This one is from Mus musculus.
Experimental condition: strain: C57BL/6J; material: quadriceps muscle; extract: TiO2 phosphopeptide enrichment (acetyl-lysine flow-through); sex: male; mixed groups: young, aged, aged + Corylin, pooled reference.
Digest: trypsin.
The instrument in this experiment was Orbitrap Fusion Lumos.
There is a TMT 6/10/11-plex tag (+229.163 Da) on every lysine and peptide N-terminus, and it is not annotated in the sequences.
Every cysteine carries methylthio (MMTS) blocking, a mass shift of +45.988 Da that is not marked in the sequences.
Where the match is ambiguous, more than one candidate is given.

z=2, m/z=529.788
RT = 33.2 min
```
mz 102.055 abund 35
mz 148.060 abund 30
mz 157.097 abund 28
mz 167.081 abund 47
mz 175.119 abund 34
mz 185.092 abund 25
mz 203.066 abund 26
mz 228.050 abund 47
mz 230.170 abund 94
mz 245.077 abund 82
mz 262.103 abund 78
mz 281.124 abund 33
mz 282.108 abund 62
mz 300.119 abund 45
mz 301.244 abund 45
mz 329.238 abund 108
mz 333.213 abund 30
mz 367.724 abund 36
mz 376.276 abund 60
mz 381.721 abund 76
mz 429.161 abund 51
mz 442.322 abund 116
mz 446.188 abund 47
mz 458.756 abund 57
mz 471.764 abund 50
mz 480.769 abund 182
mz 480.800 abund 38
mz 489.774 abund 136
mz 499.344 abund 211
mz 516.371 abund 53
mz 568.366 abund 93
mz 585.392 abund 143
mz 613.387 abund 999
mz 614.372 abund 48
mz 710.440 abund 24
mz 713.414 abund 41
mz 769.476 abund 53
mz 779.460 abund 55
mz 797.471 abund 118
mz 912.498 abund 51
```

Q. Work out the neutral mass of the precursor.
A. Taking the proton mass 1.00728 off the m/z and then multiplying by 2 gives 1057.561 Da.

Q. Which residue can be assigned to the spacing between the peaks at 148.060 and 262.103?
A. The residue matching the gap of 114.043 is asparagine (N), residue mass 114.043.

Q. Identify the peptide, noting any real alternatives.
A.
#1 VLGNPSNE: high, 99%

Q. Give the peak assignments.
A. 148.060: y1, 262.103: y2, 446.188: y4, 329.238: b1, 442.322: b2, 499.344: b3, 613.387: b4, 710.440: b5, 797.471: b6, 245.077: y2-17, 429.161: y4-17, 779.460: b6-18, 301.244: a1, 585.392: a4, 769.476: a6, 157.097: internal-PS-28, 167.081: internal-PS-18, 185.092: internal-PS, 102.055: imm. E, 230.170: tag ion

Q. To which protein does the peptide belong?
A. Myosin light chain 1/3, skeletal muscle isoform (Myl1, P05977), residues 88 to 95.

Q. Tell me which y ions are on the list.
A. y1, y2 and y4.

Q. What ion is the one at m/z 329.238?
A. The peak at m/z 329.238 comes from b1, that is, the first residue (V), charge 1+.